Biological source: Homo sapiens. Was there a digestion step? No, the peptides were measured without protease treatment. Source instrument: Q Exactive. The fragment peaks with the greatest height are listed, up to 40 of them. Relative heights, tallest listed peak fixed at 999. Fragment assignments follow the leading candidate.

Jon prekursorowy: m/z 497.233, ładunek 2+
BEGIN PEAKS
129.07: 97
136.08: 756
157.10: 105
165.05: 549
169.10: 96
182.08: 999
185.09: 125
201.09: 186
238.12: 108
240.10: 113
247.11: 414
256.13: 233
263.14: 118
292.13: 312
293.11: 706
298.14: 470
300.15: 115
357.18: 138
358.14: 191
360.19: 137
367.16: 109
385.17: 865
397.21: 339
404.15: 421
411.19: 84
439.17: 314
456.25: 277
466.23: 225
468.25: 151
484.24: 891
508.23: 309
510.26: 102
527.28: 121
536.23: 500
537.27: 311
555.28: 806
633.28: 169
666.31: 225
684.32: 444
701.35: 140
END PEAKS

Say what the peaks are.
182.08 y1
484.24 b5
385.17 b4
555.28 b6
136.08 imm Y
293.11 y2-NH3
298.14 int(PAE)
684.32 b7
397.21 int(PAEV)
292.13 y2-H2O
537.27 b6-H2O
256.13 b3
466.23 b5-H2O
666.31 b7-H2O
201.09 int(AE)
468.25 int(PAEVA)
357.18 a4
185.09 b2
527.28 a6
300.15 int(AEV)
367.16 b4-H2O
238.12 b3-H2O
157.10 a2
169.10 int(PA)

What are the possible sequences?
SPAEVAEQY
Confidence in the match: almost certain
Other candidates: none
Likely interfering peptide: HPM(+15.99)GPPPPF, charge 2, m/z 496.74; its peaks: y2 263.14, y3 360.19, b4 439.17, b5 536.23, b6 633.28